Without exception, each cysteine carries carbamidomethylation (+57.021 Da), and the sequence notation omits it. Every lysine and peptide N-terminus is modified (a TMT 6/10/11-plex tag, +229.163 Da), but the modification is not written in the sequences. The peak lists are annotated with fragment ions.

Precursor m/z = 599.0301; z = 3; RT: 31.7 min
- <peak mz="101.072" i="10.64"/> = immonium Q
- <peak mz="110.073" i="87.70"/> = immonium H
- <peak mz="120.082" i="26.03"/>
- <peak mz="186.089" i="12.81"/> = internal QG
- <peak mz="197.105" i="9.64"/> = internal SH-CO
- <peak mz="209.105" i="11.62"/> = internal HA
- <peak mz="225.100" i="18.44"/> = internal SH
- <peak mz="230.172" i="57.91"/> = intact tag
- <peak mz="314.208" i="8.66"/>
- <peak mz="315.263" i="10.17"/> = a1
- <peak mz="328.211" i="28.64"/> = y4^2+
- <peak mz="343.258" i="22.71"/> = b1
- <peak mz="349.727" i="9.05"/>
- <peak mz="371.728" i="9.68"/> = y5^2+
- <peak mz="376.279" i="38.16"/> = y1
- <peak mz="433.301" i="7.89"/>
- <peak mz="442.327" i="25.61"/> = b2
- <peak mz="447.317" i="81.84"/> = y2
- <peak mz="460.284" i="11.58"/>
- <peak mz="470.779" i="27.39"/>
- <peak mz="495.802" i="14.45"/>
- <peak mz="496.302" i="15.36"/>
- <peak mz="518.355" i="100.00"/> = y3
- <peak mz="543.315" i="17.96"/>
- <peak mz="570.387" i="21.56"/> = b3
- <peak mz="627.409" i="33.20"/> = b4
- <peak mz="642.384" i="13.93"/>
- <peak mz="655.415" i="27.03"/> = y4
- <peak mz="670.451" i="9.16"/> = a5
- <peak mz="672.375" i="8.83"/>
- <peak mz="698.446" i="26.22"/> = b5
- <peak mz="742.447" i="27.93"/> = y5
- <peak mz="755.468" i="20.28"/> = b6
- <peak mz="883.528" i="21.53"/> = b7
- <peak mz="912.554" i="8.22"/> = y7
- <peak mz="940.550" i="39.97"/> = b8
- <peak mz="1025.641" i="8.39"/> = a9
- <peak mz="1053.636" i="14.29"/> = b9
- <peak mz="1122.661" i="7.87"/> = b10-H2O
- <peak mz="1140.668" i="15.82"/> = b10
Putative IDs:
1. LVQGAGQGLSHAAK | firm, 99%
PTMs: only the fixed ones
Explained intensity: 83%
Bond coverage: 13 of 13
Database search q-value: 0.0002
Observed mass: 1794.068 Da
Order not shown by the fragments: none

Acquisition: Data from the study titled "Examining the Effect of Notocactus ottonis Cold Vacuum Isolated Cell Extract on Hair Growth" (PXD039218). Sample conditions: organism: Mus musculus; material: skin; treatment: vehicle (propylene glycol, ethanol, water); time: 1 week; fraction: 4. Proteolytic enzyme: trypsin. The mass spectrometer used was Q Exactive, with HCD as the fragmentation method.